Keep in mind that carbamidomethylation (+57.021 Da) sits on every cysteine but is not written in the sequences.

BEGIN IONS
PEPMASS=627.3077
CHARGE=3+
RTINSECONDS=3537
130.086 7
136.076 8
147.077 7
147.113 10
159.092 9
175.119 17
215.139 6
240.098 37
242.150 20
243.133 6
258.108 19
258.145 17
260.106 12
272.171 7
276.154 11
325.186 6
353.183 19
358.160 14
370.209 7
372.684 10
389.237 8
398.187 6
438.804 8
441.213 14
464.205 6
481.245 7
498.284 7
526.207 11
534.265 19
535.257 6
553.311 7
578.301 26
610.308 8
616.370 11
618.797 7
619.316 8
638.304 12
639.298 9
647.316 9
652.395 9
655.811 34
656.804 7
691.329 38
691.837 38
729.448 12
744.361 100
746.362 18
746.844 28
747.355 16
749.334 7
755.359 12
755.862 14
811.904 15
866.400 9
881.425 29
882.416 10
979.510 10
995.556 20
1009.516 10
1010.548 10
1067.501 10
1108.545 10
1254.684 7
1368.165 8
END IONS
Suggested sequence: EQLQAGWSVHPGAQTDR
Estimated confidence: 99%
Runners-up: n/a
Mods: none
Error: +2.1 ppm
Backbone bonds with an ion: 9 of 16
Protein match: Rabphilin-3A (Rph3a, P47708)
Location: 23-39
Species: Mus musculus
Fragment annotation:
m/z 744.361: y7
m/z 691.837: y13^2 isotope
m/z 691.329: y13^2
m/z 240.098: b2-H2O
m/z 655.811: y12^2
m/z 881.425: y8
m/z 746.844: y14-NH3^2
m/z 242.150: internal QL
m/z 258.108: b2
m/z 534.265: y10^2
m/z 353.183: b3-H2O
m/z 746.362: y14-H2O^2
m/z 175.119: y1
m/z 811.904: y15^2
m/z 441.213: y8^2
m/z 755.862: y14^2 isotope
m/z 755.359: y14^2
m/z 372.684: y7^2
m/z 882.416: b8-H2O
m/z 159.092: Imm-W
m/z 647.316: y6
m/z 618.797: y11-NH3^2
m/z 370.209: internal QLQ
m/z 481.245: b4-H2O

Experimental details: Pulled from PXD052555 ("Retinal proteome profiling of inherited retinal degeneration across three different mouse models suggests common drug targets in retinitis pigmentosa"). Taxonomy: Mus musculus. Sample conditions: material: retina; genotype: Pde6b rd10 homozygous; health: retinitis pigmentosa model; time: postnatal day 38; setting: dark rearing to postnatal day 28, then cyclic light rearing for 9 days; sex: female. The proteins underwent trypsin digestion. Spectra from Q Exactive, fragmentation method HCD.